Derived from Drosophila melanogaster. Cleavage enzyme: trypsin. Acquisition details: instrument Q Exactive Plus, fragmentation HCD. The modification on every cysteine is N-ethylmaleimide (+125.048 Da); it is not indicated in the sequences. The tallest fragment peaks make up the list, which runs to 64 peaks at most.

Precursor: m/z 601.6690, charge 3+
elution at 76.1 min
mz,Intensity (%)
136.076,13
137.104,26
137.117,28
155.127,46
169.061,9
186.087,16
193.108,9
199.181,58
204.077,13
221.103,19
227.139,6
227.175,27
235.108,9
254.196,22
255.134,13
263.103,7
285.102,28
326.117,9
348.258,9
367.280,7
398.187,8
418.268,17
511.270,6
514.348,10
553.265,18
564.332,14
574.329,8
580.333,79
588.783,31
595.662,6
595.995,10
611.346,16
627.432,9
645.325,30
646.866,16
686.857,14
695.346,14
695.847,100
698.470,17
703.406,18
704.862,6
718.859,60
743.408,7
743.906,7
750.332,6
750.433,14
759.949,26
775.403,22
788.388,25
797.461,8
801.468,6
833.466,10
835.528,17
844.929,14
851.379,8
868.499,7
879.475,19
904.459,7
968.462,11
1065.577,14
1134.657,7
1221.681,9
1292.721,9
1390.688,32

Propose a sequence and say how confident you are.
HM[Oxidation]LLASGGGQHAIFLVK[Label:13C(6)15N(2)] 0.99

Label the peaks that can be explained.
- y1 +K[Label:13C(6)15N(2)], 155.127
- y2 +V, 254.196
- y3 +L, 367.280
- y4 +F, 514.348
- y5 +I, 627.432
- y6 +A, 698.470
- y7 +H, 835.528
- y7²⁺, 418.268
- y11, 1134.657
- y12 +S, 1221.681
- y12²⁺, 611.346
- y13 +A, 1292.721
- y13²⁺, 646.866
- y14²⁺ +L, 703.406
- y15²⁺ +L, 759.949
- y16²⁺ +M[Oxidation], 833.466
- b2 +HM[Oxidation], 285.102
- b3 +L, 398.187
- b4 +L, 511.270
- b10, 968.462
- b11²⁺ +H, 553.265
- b12²⁺ +A, 588.783
- b13²⁺ +I, 645.325
- b14²⁺ +F, 718.859
- b15²⁺ +L, 775.403
- y1-H2O, 137.117
- y16-CH4SO²⁺, 801.468
- b2-CH4SO, 221.103
- b10-CH4SO, 904.459
- precursor-CH4SO³⁺, 580.333
- precursor-H2O³⁺, 595.662
- precursor-NH3³⁺, 595.995
- GQ internal, 186.087
- LL-CO internal, 199.181
- LL internal, 227.175

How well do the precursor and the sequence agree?
The calculated value is m/z 601.6657, and the resulting error is +5.5 ppm.

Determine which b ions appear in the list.
b2, b3, b4, b10, b11, b12, b13, b14 and b15.